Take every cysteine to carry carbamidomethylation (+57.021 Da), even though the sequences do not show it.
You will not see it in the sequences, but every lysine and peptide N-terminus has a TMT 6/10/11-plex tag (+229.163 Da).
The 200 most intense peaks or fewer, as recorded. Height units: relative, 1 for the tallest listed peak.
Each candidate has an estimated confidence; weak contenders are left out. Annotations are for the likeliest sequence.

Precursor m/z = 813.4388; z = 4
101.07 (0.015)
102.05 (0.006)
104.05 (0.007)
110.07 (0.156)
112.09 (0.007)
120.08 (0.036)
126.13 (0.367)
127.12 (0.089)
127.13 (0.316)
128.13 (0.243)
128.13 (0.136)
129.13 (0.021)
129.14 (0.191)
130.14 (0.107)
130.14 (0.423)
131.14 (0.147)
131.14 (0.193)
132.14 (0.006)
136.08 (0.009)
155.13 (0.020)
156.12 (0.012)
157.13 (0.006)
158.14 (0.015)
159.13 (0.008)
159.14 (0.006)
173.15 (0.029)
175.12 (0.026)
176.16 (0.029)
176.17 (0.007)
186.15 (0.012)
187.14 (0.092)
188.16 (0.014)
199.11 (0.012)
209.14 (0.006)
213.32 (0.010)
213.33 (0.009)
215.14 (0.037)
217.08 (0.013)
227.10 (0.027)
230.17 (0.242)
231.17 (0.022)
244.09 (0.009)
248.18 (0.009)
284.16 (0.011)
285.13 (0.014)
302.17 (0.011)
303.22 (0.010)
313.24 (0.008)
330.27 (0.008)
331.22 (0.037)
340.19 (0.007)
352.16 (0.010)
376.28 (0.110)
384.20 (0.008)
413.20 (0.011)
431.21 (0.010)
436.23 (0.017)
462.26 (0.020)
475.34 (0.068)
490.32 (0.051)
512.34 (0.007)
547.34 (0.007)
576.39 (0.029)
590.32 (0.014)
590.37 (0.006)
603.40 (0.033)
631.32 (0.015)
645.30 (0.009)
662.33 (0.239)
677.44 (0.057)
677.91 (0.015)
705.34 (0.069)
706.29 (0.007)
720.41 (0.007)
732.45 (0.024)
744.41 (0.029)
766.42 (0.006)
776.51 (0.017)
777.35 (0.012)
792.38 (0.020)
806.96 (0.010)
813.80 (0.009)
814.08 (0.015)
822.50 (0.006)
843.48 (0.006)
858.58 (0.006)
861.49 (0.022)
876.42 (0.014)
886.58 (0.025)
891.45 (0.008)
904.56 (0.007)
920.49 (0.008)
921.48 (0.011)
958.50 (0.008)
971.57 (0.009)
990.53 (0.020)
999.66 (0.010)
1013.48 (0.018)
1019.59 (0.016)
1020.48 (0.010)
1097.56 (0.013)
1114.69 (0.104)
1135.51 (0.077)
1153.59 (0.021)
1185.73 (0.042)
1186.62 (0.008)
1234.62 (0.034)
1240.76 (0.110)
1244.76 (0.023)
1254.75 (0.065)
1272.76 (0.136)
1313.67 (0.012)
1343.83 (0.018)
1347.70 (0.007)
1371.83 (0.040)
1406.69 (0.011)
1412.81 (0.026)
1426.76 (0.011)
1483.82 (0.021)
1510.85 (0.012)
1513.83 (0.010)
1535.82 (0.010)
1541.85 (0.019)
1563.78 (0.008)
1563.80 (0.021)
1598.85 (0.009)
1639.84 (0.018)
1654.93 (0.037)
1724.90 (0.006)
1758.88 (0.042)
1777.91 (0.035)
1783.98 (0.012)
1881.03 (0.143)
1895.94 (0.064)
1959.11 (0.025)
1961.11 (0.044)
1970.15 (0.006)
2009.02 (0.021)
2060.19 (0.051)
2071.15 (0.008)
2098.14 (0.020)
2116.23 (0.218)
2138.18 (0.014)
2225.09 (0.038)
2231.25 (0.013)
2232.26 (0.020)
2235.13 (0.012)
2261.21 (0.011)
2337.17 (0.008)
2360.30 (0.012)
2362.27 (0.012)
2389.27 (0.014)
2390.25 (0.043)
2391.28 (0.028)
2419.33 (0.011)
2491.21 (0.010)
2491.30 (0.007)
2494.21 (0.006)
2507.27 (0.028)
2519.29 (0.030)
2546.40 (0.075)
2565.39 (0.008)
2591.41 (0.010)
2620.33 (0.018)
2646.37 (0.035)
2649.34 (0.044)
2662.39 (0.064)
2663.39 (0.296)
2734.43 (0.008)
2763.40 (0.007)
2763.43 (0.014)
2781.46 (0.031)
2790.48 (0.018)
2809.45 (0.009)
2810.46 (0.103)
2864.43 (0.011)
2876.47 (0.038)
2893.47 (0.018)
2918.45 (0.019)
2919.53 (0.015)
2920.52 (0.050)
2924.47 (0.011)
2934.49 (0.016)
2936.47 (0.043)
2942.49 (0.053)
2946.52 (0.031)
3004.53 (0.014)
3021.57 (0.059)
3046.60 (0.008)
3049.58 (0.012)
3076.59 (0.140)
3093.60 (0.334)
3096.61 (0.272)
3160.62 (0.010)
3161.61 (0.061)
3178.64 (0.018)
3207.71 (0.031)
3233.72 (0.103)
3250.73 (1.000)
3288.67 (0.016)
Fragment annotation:
  376.28 y1
  490.32 y2
  603.40 y3
  732.45 y4
  861.49 y5
  990.53 y6
  1153.59 y7
  1510.85 y8
  2116.23 y11
  2231.25 y12
  2360.30 y13
  2546.40 y15
  2920.52 y18
  331.22 b1
  462.26 b2
  590.32 b3
  705.34 b4
  792.38 b5
  891.45 b6
  1020.48 b7
  1135.51 b8
  1639.84 b10
  2098.14 b12
  2261.21 b13
  2390.25 b14
  2519.29 b15
  843.48 y5-H2O
  1186.62 b14-H2O++
  303.22 a1
  2362.27 a14
  2491.30 a15
  3250.73 p
  101.07 immonium Q
  102.05 immonium E
  104.05 immonium M
  120.08 immonium F
  136.08 immonium Y
  230.17 whole tag
  126.13 reporter
  127.12 reporter
  127.13 reporter
  128.13 reporter
  128.13 reporter
  129.13 reporter
  129.14 reporter
  130.14 reporter
  130.14 reporter
  131.14 reporter
  131.14 reporter
  132.14 reporter isotope
  231.17 whole tag isotope
  2232.26 y12 isotope
  2391.28 b14 isotope
Interpretation: TMQDSVEDFKTKYEEEINK 99%
Molecular formula: C132[13C]16H236N28[15N]4O46S | Precursor error: +0.3 ppm | Bonds covered: 17 of 18 | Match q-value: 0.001 | Source protein: Keratin, type II cytoskeletal 4 (KRT4, P19013) | Observed mass: 3249.726 Da | Order taken from the database: F9-K10

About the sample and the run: Species of origin: Homo sapiens. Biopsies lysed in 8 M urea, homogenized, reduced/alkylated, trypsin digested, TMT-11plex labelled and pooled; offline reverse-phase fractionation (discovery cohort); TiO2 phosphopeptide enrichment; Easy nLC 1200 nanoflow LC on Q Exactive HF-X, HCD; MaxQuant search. Protein digestion was performed with trypsin. Acquisition was done on Q Exactive HF-X. The peak lists were processed by MaxQuant, which moves fragments of known charge to their 1+ m/z.